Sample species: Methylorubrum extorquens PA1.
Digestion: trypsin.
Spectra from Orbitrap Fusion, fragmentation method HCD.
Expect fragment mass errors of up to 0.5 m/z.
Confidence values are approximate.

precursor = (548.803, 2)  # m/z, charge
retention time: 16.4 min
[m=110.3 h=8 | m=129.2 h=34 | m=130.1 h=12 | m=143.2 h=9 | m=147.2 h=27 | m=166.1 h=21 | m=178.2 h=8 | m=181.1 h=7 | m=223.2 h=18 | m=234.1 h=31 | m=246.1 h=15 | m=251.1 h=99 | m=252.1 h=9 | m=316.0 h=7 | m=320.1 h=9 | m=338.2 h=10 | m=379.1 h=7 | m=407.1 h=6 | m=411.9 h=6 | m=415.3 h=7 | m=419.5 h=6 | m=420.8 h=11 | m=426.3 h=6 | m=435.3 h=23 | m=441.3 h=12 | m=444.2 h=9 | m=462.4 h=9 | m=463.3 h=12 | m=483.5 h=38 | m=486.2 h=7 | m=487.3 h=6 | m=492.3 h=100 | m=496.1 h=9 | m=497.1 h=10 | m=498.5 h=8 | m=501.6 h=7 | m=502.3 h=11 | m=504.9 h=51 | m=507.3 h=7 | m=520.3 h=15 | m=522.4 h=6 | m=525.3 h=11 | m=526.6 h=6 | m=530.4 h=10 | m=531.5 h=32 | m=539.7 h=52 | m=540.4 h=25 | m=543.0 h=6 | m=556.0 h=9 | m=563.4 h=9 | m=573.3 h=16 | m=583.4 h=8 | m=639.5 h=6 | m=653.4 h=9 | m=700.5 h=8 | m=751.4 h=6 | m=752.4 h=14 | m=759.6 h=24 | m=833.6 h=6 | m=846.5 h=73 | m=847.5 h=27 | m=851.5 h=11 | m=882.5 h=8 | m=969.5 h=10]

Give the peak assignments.
147.2 = y1, 246.1 = y2, 444.2 = y4, 573.3 = y5, 759.6 = y7, 846.5 = y8, 492.3 = y9²⁺, 251.1 = b2, 338.2 = b3, 653.4 = b6, 752.4 = b7, 851.5 = b8, 129.2 = y1-H2O, 483.5 = y9-H2O²⁺, 320.1 = b3-H2O, 833.6 = b8-H2O, 223.2 = a2, 539.7 = prec-H2O²⁺, 110.3 = H immonium, 847.5 = y8 M+1

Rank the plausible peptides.
LHSGEEVVVK
Estimated confidence: 99%

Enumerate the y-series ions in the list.
y1, y2, y4, y5, y7, y8 and y9.